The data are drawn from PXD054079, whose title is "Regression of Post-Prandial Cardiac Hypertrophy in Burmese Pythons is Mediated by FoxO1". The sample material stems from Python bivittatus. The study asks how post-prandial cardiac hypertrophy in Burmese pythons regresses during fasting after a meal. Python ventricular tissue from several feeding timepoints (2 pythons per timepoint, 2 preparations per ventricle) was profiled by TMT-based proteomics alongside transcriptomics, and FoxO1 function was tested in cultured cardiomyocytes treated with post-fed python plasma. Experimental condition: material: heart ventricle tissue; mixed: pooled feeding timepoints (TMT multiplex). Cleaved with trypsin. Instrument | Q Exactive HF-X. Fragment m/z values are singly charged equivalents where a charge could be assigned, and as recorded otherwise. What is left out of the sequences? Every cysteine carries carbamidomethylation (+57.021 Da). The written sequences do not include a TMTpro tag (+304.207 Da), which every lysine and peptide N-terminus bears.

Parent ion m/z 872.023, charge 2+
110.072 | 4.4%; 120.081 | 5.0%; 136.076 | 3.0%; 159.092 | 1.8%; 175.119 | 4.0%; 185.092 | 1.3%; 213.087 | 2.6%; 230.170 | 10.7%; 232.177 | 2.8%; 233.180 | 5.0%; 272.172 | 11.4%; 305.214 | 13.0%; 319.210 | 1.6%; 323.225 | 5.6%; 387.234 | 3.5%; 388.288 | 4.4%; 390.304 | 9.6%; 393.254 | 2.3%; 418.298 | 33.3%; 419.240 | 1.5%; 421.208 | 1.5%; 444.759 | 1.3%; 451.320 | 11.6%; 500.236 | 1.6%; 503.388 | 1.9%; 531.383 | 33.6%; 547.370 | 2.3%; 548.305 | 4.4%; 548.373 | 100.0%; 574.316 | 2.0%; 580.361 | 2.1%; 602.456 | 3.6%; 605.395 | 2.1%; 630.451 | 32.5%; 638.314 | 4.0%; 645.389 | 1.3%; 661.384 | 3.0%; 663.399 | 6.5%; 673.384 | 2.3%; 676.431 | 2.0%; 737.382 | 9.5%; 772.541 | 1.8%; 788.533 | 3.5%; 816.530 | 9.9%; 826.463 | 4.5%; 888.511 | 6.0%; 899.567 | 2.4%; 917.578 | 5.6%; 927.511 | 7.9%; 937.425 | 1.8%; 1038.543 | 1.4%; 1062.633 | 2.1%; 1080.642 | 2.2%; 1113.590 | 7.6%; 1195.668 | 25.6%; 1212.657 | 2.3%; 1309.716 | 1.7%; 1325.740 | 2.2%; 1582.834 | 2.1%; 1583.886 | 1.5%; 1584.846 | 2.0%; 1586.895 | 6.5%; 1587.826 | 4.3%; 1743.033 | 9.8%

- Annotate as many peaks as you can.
  451.320 is y1, 548.373 is y2, 663.399 is y3, 826.463 is y4, 927.511 is y5, 1113.590 is y6, 1212.657 is y7, 1325.740 is y8, 418.298 is b1, 531.383 is b2, 630.451 is b3, 816.530 is b4, 917.578 is b5, 1080.642 is b6, 1195.668 is b7, 645.389 is y3-H2O, 899.567 is b5-H2O, 1062.633 is b6-H2O, 390.304 is a1, 503.388 is a2, 602.456 is a3, 788.533 is a4, 1743.033 is prec, 185.092 is internal DP-CO, 213.087 is internal DP, 136.076 is imm(Y), 159.092 is imm(W), 305.214 is intact tag

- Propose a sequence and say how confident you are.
  LLVWTYDPK, 0.99

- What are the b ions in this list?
  b1, b2, b3, b4, b5, b6 and b7.

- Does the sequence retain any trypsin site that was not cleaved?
  Missed cleavages: none.